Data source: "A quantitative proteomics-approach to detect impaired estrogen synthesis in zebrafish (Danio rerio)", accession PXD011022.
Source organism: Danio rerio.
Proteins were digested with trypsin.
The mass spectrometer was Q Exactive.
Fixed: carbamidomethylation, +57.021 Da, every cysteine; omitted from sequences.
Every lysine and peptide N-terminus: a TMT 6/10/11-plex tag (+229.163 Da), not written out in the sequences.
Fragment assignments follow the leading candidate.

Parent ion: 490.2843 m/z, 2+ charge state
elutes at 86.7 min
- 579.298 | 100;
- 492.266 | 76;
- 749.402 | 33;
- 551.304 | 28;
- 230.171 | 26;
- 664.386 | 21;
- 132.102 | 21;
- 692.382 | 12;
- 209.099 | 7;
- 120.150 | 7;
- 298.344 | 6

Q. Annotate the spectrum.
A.
132.102: y(1)
492.266: b(2)
579.298: b(3)
692.382: b(4)
749.402: b(5)
551.304: a(3)
664.386: a(4)
230.171: tag ion

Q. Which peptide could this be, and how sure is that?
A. FDSIGVL
Match probability: 99%